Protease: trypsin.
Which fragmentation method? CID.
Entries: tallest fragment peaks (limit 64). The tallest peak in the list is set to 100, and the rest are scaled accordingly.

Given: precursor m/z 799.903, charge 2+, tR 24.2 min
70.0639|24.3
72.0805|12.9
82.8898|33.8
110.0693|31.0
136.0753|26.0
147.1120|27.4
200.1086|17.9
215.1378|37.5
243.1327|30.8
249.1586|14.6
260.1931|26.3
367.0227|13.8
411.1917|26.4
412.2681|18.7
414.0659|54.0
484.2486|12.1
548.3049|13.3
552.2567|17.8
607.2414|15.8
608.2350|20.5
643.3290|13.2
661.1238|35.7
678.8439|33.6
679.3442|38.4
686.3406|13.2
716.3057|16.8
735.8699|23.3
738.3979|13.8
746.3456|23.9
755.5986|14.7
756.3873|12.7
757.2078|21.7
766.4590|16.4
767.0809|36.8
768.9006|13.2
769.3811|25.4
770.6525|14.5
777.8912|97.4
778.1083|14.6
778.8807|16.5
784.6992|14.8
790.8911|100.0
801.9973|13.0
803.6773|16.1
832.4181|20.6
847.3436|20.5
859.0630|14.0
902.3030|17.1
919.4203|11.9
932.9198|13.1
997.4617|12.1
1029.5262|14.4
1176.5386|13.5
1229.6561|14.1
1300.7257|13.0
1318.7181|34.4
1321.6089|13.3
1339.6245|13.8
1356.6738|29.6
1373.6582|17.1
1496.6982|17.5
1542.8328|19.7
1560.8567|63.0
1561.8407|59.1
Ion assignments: no assignments
Putative IDs: none found
Neutral mass: 1597.791 Da